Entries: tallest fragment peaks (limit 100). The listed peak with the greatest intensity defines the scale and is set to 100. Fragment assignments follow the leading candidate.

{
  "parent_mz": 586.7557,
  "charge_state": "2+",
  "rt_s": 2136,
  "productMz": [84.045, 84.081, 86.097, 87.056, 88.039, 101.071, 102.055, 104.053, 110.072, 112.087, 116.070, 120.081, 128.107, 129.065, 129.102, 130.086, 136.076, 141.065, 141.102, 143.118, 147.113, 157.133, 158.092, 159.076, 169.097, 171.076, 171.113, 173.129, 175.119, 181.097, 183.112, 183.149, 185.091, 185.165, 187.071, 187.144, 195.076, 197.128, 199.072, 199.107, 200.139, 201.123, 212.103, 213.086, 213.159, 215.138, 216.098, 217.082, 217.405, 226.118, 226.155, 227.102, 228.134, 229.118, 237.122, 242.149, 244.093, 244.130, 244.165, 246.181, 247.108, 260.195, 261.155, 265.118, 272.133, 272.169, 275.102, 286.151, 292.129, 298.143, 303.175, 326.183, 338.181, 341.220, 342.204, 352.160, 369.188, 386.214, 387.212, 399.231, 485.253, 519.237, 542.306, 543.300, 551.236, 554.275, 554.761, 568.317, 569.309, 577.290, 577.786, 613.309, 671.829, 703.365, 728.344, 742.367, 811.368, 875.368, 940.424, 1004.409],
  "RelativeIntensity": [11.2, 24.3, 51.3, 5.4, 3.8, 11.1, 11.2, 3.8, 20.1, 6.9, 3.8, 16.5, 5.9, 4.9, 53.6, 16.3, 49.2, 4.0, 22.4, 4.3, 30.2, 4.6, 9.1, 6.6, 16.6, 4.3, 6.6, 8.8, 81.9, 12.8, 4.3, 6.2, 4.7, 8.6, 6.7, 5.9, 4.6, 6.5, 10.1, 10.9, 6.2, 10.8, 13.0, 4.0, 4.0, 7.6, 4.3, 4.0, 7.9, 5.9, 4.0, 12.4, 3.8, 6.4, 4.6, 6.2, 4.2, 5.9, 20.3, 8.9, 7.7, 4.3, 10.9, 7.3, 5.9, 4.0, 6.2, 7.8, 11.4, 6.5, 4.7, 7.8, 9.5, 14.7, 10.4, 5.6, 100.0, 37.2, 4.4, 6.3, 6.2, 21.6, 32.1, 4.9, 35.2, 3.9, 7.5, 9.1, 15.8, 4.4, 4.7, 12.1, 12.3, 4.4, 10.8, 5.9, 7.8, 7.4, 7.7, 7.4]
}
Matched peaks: 175.119 = y1 +R, 338.181 = y2 +Y, 485.253 = y3 +F, 613.309 = y4 +Q, 728.344 = y5 +D, 875.368 = y6 +M(ox), 1004.409 = y7 +E, 551.236 = y8++ +P, 169.097 = b2 +AP, 298.143 = b3 +E, 158.092 = y1-NH3, 811.368 = y6-CH4SO, 519.237 = y8-CH4SO++, 141.102 = a2, 84.045 = imm E-H2O, 88.039 = imm D, 101.071 = imm Q, 102.055 = imm E, 104.053 = imm M, 112.087 = imm R-NH3, 120.081 = imm F, 136.076 = imm Y
Call: APEM(ox)DQFYR (confidence 99%)
Modified residues: oxidation on M4; Error: +0.0 ppm; Matched intensity: 30%; Bond coverage: 8 of 8; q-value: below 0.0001; From protein: BAR/IMD domain-containing adapter protein 2-like 2 (Baiap2l2, Q80Y61); Position in protein: 2-10; Species: Mus musculus; Measured neutral mass: 1171.497 Da; Order not fixed by the main ion series: none

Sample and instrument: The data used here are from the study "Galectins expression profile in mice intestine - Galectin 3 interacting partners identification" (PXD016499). The specimen is from Mus musculus. Conditions of this sample: strain: C57BL/6; material: jejunum enterocytes. The digestion used trypsin. Frag. method: HCD.